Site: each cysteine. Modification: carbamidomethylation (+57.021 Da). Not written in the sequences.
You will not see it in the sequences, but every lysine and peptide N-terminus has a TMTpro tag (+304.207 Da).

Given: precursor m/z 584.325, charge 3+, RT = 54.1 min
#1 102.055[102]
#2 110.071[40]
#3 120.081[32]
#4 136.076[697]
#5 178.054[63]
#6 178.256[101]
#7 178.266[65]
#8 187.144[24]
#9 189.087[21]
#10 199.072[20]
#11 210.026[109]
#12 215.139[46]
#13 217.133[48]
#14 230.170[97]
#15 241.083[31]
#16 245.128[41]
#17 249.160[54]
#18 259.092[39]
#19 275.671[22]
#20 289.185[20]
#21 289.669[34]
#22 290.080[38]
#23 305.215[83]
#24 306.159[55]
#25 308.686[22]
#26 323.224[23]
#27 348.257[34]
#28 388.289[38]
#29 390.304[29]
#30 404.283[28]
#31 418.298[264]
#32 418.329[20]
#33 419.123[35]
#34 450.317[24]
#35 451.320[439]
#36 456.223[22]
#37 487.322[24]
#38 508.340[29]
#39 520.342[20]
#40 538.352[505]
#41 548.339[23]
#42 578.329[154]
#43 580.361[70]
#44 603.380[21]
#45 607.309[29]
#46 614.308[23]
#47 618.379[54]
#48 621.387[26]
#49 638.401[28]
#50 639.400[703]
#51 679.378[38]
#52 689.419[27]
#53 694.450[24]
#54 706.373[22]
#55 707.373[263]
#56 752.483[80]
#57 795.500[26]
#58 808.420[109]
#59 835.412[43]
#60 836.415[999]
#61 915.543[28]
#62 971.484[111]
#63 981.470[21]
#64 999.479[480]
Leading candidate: ICEEYITSK
Confidence: 99%
Lower-ranked matches: none
Formula: C65[13C]14H129N13[15N]4O24S
Share of listed intensity explained: 79%
Cleavages seen: 8 of 8
Annotation: {"102.055": "E immonium", "136.076": "Y immonium", "187.144": "internal IT-CO", "189.087": "internal TS", "215.139": "internal IT", "241.083": "internal EE-H2O", "259.092": "internal EE", "290.080": "internal CE", "305.215": "intact tag", "390.304": "a1", "418.298": "b1", "419.123": "internal CEE", "451.320": "y1", "520.342": "y2-H2O", "538.352": "y2", "578.329": "b2", "621.387": "y3-H2O", "639.400": "y3", "679.378": "a3", "707.373": "b3", "752.483": "y4", "808.420": "a4", "836.415": "b4", "915.543": "y5", "971.484": "a5", "981.470": "b5-H2O", "999.479": "b5"}

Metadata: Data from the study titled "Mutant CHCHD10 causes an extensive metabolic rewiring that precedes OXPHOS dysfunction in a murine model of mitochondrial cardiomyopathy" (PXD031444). Biological source: Mus musculus. The sample was digested using trypsin. The instrument was Orbitrap Fusion Lumos, and the fragmentation method was HCD.